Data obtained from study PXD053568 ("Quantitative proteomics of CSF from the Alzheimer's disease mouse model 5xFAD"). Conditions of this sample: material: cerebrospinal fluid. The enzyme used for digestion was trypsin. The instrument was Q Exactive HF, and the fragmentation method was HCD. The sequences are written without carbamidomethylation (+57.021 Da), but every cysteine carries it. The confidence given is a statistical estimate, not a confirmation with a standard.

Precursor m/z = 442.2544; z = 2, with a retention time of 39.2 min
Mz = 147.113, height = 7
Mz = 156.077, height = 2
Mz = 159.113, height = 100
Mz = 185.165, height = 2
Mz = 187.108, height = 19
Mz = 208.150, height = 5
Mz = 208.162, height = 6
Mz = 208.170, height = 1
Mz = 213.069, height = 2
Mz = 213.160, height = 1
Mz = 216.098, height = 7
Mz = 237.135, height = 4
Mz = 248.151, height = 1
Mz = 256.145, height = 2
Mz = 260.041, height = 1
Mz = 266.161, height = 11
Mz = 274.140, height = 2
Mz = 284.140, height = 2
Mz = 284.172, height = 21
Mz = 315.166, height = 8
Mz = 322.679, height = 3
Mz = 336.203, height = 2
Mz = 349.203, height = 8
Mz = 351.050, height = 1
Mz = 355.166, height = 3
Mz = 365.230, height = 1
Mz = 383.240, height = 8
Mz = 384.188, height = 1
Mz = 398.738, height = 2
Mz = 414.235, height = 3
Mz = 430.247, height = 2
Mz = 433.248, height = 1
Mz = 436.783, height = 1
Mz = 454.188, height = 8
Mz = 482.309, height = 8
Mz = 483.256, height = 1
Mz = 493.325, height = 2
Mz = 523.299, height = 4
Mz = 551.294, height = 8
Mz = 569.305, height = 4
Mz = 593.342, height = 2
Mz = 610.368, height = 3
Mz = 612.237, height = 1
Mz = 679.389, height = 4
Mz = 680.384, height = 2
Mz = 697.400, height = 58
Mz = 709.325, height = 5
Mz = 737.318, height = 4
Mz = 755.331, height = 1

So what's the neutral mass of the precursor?
882.494 Da, obtained as 2 × (m/z − 1.00728).

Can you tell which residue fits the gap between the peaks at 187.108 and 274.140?
The difference is 87.032, which corresponds to serine (S), residue mass 87.032.

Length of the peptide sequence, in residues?
Number of residues: 8.

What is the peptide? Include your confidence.
SVSQVVHK [very strong, 99%]

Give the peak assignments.
y1 +K	147.113
y2 +H	284.172
y3 +V	383.240
y4 +V	482.309
y5 +Q	610.368
y6 +S	697.400
y6^2	349.203
y7^2 +V	398.738
b2 +SV	187.108
b3 +S	274.140
y2-18	266.161
y3-18	365.230
y5-17	593.342
y6-18	679.389
b4-18	384.188
b5-18	483.256
a2	159.113
p-18^2	433.248
SQ internal	216.098
VH internal	237.135
VSQ internal	315.166
VVH internal	336.203
VSQV internal	414.235